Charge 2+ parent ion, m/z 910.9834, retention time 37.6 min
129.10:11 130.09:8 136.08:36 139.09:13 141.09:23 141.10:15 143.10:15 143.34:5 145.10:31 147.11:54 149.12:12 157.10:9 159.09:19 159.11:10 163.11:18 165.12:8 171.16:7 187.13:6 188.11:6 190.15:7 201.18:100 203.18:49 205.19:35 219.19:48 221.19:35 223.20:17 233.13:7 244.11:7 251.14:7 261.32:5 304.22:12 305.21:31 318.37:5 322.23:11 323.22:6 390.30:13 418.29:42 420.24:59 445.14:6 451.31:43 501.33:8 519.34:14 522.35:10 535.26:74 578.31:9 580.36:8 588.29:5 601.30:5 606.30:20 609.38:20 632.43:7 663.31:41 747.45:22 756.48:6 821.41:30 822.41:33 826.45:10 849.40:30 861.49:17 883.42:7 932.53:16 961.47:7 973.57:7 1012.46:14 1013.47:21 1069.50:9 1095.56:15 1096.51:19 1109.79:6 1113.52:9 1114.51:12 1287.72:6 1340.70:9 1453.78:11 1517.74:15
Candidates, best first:
* [iTRAQ8plex]-DDAGWYTVSAK[iTRAQ8plex] - firm
Modified residues: an iTRAQ 8-plex tag on the N-terminus and an iTRAQ 8-plex tag on K11 | Formula: C68[13C]14H125N19[15N]2O25 | Calculated mass: 1819.9566 Da | Precursor mass error: -2.4 ppm | Explained intensity: 28% | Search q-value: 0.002 | Protein match: Palladin (PALLD, A0A452G6Q2) | Protein positions: 1263-1273 | Measured neutral mass: 1819.952 Da | Order not fixed by the main ion series: G4-W5, T7-V8
Peak assignments: immonium Y 136.08 | immonium W 159.09 | tag ion 305.21 | b1 420.24 | y1 451.31 | y2 522.35 | b2 535.26 | a3 578.31 | b3-H2O 588.29 | b3 606.30 | y3 609.38 | a5 821.41 | b5 849.40 | b6 1012.46

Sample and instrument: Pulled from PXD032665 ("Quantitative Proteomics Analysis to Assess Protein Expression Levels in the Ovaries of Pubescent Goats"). Sample: Capra hircus. Recorded for this sample: strain: Anhui white goat; material: ovary; itraq mix: prepubertal and pubertal ovaries. Proteolytic enzyme: trypsin. The spectra were recorded on Q Exactive HF.